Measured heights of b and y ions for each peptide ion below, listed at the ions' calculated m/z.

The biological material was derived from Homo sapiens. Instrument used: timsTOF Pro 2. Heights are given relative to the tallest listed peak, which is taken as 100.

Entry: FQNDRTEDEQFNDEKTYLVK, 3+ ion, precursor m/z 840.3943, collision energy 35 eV
246.181	72	y2
276.134	89	b2
503.715	84	b8++
505.204	28	b4
522.329	51	y4
555.295	85	y9++
568.236	93	b9++
623.376	42	y5
632.265	100	b10++
762.353	32	b6
762.821	27	b12++
820.335	95	b13++
880.514	83	y7
995.541	12	y8
1006.422	49	b8
1007.989	74	y16++
1109.584	70	y9
1122.524	57	y18++
1135.465	70	b9
1137.501	49	b18++
1186.554	54	y19++
1187.035	27	b19++
1256.652	12	y10
1263.524	54	b10
1384.711	12	y11

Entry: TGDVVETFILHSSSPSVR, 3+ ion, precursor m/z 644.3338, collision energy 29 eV
274.103	43	b3
373.172	35	b4
428.717	45	y8++
458.272	35	y4
472.240	100	b5
485.259	39	y9++
541.801	42	y10++
545.304	29	y5
601.283	34	b6
615.336	30	y11++
632.336	31	y6
650.333	50	b12++
665.859	47	y12++
702.330	20	b7
719.368	32	y7
730.381	99	y13++
779.915	80	y14++
785.891	23	b15++
829.449	50	y15++
849.399	42	b8
856.427	33	y8
878.941	23	b17++
886.963	55	y16++
915.473	69	y17++
962.483	16	b9
969.511	13	y9
1082.595	25	y10

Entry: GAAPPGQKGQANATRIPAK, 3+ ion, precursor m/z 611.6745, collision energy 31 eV
218.150	13	y2
428.287	11	y4
451.230	15	b6
535.309	10	y10++
539.275	15	b12++
579.289	16	b7
627.867	19	y12++
685.436	10	y6
691.897	18	y13++
720.408	14	y14++
756.473	17	y7
759.910	27	b16++
764.405	9	b9
768.934	78	y15++
817.460	100	y16++
843.955	16	b18++
852.979	20	y17++
870.516	17	y8
892.464	13	b10
941.553	6	y9
1069.611	6	y10
1126.633	7	y11
1254.728	12	y12
1536.860	7	y15

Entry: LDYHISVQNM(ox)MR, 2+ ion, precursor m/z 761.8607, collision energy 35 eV
529.241	18	b4
567.238	20	y4
642.325	100	b5
695.296	40	y5
729.357	19	b6
881.397	30	y7
994.481	43	y8
1131.540	15	y9
1217.562	23	b10
1294.603	25	y10